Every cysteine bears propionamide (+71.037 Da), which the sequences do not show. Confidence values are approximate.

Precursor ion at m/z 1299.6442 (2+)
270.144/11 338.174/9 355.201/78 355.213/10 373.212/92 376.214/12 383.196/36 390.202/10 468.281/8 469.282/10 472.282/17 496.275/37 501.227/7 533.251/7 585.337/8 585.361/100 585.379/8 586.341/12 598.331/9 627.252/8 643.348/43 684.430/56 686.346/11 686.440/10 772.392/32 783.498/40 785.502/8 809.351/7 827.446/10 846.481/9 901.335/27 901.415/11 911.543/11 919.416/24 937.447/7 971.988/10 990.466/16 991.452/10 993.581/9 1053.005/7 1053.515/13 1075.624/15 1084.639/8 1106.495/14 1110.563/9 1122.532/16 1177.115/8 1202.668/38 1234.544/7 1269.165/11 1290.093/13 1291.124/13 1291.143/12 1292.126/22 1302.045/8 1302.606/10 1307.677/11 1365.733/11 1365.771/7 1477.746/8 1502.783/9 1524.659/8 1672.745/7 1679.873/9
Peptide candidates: {"[Formyl]-LEQLFEMADQYQYQVVLVEPK": "favoured"}
Measured neutral mass: 2597.274 Da
Fragment ions:
| m/z | ion |
|---|---|
| 355.20 | y3-H2O |
| 373.21 | y3 |
| 390.20 | int(LFE) |
| 472.28 | y4 |
| 585.36 | y5 |
| 684.43 | y6 |
| 783.50 | y7 |
| 901.42 | b7-H2O |
| 911.54 | y8 |
| 919.42 | b7 |
| 990.47 | b8 |
| 1202.67 | y10 |
| 1291.12 | prec-NH3 2+ |
| 1365.73 | y11 |
| 1524.66 | b12 |
| 1679.87 | y14 |

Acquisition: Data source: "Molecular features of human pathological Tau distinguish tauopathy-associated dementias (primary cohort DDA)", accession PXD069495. Source species: Homo sapiens. Experimental condition: material: cerebral cortex; clinical group: chronic traumatic encephalopathy; extract: sarkosyl-insoluble fraction. Digestion of the proteins employed trypsin. The instrument was timsTOF Pro.